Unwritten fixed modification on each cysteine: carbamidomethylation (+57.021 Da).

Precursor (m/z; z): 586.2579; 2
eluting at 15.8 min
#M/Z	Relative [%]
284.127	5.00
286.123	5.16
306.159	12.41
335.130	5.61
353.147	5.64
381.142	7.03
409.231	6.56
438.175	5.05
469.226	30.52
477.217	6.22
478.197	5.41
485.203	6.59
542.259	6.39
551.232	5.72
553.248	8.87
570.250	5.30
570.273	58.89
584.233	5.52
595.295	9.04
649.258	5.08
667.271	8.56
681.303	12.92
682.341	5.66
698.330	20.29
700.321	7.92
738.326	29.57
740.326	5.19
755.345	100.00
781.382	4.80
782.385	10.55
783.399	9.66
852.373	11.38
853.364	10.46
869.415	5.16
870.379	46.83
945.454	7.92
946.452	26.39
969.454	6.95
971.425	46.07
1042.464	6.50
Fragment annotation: y2 at 306.159, y3 at 469.226, y4 at 570.273, y5 at 698.330, y6 at 755.345, y7 at 870.379, y8 at 971.425, y9 at 1042.464, y4-NH3 at 553.248, y5-NH3 at 681.303, y6-NH3 at 738.326, y7-H2O at 852.373, y8-H2O++ at 477.217, b3-H2O at 284.127, b6-H2O at 584.233
Matches:
1. EATDGQTYMR, 99%
Mods: none; Chemical formula: C47H74N14O19S; Monoisotopic mass: 1170.4975 Da; Precursor mass error: +3.2 ppm; Matched intensity: 68%; Backbone bonds with an ion: 8 of 9; Observed mass: 1170.501 Da; Order not fixed by the main ion series: M9-R10

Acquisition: Species sampled: Adineta vaga. Sample details: material: whole animal soluble protein extract. The digestion used trypsin. Acquisition instrument: timsTOF Pro.